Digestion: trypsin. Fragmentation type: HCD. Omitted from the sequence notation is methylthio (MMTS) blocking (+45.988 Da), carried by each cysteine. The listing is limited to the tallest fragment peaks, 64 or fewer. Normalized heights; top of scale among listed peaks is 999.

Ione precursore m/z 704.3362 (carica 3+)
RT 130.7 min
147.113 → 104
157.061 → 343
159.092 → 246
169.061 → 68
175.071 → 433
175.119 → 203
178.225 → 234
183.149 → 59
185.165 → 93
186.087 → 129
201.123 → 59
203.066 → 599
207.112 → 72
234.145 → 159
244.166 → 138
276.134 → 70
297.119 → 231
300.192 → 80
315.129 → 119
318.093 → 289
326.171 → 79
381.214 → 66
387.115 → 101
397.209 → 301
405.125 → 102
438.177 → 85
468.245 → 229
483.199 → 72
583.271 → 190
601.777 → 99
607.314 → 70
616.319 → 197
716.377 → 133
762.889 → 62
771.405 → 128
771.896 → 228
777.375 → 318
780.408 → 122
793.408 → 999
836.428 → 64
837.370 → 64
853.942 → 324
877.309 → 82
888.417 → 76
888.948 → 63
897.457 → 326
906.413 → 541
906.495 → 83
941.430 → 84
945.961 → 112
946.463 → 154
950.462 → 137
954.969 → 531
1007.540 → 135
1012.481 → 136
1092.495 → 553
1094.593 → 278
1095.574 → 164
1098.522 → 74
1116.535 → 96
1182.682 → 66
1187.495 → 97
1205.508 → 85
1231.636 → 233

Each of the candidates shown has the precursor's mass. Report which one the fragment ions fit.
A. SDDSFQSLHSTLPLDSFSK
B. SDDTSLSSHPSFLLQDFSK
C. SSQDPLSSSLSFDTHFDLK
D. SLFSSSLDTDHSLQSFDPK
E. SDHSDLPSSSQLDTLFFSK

Final answer: A, SDDSFQSLHSTLPLDSFSK. Looking at matched b and y ions, we get 21 for A, 8 for B, 3 for C, 4 for D and 6 for E.

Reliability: 0.99
Identified fragments: y1+ (147.113); y2+ (234.145); y3+ (381.214); y4+ (468.245); y5+ (583.271); y7+ (793.408); y7++ (397.209); y8+ (906.495); y9+ (1007.540); y11+ (1231.636); y11++ (616.319); y13++ (716.377); y14++ (780.408); y15++ (853.942); y16++ (897.457); y17++ (954.969); y18++ (1012.481); b2+ (203.066); b3+ (318.093); b4+ (405.125); b11+ (1205.508); y11-H2O++ (607.314); y14-H2O++ (771.405); y14-NH3++ (771.896); y16-NH3++ (888.948); y17-H2O++ (945.961); y17-NH3++ (946.463); b4-H2O+ (387.115); b11-H2O+ (1187.495); a2+ (175.071); SL internal (201.123); FQ internal (276.134); PLD internal (326.171)